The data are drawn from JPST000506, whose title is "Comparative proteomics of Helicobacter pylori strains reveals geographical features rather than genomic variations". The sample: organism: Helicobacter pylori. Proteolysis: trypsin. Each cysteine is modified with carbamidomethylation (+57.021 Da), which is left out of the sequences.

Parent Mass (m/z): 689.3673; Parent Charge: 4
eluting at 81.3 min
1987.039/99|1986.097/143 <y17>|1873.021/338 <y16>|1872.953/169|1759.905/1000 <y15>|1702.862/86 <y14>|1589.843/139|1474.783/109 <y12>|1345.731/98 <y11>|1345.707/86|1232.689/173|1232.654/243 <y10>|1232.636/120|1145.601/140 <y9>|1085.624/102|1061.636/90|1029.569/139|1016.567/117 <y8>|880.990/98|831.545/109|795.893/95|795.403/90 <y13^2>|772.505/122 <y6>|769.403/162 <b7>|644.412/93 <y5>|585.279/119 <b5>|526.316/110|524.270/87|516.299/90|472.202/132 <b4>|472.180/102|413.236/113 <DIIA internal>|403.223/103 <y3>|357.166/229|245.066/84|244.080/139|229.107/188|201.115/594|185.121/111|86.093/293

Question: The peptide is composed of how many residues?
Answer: 24 residues.

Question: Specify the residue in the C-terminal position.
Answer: Arginine, i.e. R.

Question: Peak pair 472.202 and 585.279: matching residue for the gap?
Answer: The gap amounts to 113.077; the matching residue is leucine or isoleucine (L/I) at residue mass 113.084.

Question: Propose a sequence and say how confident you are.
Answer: DLQDIIAILGLDELSEEDKKIVER (firm)

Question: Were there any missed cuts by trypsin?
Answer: Missed after K19 and K20; count 2.

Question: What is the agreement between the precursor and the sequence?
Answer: The calculated m/z comes out at 689.3747, for an error of -10.8 ppm.

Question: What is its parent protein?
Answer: ATP synthase subunit beta (atpD, A0AB37UXM5, Helicobacter pylori), residues 376 to 399; the same sequence is also encoded elsewhere (other genes: 1).

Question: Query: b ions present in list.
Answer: b4, b5 and b7.